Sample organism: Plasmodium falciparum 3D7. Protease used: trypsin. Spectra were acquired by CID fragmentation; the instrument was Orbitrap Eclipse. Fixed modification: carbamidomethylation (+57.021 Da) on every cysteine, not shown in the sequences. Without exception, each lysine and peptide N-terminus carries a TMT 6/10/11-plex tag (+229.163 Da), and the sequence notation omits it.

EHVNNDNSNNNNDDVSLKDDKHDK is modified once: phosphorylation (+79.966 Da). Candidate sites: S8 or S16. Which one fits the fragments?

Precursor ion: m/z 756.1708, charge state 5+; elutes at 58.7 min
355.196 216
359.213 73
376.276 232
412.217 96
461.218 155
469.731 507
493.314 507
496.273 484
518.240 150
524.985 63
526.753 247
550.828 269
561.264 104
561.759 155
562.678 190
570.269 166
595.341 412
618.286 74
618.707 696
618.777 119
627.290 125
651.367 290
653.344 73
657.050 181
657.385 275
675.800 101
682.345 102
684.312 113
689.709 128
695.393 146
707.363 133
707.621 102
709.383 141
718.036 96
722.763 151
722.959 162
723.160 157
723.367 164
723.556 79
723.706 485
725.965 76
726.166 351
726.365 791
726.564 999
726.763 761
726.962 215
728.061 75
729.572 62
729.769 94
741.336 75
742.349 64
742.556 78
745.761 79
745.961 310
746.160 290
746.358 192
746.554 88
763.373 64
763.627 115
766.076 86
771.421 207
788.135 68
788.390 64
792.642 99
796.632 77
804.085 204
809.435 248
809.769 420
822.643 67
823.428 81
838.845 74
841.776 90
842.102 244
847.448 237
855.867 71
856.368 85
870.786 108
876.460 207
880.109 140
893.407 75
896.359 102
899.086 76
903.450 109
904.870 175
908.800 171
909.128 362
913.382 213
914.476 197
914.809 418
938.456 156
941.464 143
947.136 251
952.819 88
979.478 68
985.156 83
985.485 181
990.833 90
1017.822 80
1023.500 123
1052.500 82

The modification must be on S16, not on S8, to fit y10+++ at 651.367, y15+++ at 842.102 and b14++ at 913.382. S16 carries the modification: EHVNNDNSNNNNDDVS[+79.9663]LKDDKHDK.

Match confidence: near certain, 99%
Ion assignments:
355.196  b4++
359.213  b1
376.276  y1
412.217  b5++
461.218  b6-NH3++
469.731  b6++
493.314  y4++
496.273  b2
518.240  b7-NH3++
524.985  y7+++
526.753  b7++
550.828  y5++
561.264  b8-H2O++
561.759  b8-NH3++
562.678  y8+++
570.269  b8++
595.341  b3
618.286  b9-H2O++
618.777  b9-NH3++
627.290  b9++
651.367  y10+++
675.800  b10-NH3++
684.312  b10++
689.709  y11+++
709.383  b4
741.336  b11++
804.085  y14+++
823.428  b5
842.102  y15+++
855.867  b13++
856.368  b13++ isotope
880.109  y16+++
904.870  b14-NH3++
909.128  y17+++
913.382  b14++
938.456  b6
947.136  y18+++
985.485  y19+++
1023.500  y20+++
1052.500  b7